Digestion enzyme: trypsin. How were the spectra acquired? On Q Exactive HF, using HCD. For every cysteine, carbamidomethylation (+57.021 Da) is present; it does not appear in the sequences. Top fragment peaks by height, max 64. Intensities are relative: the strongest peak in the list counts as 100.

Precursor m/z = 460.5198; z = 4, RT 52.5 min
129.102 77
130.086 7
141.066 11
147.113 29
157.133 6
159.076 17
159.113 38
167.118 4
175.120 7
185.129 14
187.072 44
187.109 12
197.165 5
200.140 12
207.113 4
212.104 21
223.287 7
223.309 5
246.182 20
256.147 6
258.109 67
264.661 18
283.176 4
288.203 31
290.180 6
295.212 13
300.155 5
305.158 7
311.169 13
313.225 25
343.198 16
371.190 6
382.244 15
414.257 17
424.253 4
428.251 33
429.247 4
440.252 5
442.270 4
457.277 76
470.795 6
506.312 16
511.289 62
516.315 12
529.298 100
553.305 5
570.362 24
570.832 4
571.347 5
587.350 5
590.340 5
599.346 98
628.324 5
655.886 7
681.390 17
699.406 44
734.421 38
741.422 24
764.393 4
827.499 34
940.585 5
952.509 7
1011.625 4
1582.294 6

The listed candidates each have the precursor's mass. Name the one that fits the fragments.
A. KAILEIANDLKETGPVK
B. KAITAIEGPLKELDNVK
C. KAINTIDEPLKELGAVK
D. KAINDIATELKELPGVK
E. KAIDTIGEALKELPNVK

Chosen: E (KAIDTIGEALKELPNVK). Matched b and y ions per candidate: 4 for A, 4 for B, 6 for C, 5 for D and 18 for E.

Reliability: firm, 99%
Peak labels: 147.113 (y1 +K) | 246.182 (y2 +V) | 457.277 (y4 +PN) | 570.362 (y5 +L) | 827.499 (y7 +KE) | 414.257 (y7(2+)) | 940.585 (y8 +L) | 470.795 (y8(2+)) | 1011.625 (y9 +A) | 506.312 (y9(2+)) | 599.346 (y11(2+) +GE) | 655.886 (y12(2+) +I) | 200.140 (b2 +KA) | 313.225 (b3 +I) | 428.251 (b4 +D) | 529.298 (b5 +T) | 699.406 (b7 +IG) | 570.832 (b11(2+)) | 129.102 (y1-18) | 130.086 (y1-17) | 343.198 (y3-17) | 440.252 (y4-17) | 590.340 (y11-18(2+)) | 295.212 (b3-18) | 511.289 (b5-18) | 256.147 (b5-18(2+)) | 681.390 (b7-18) | 157.133 (int(AI-28)) | 159.076 (int(GE-28)) | 185.129 (int(AI)) | 187.072 (int(GE)) | 212.104 (int(PN)) | 258.109 (int(GEA)) | 300.155 (int(AID)) | 311.169 (int(PNV)) | 424.253 (int(LPNV)) | 442.270 (int(EALK))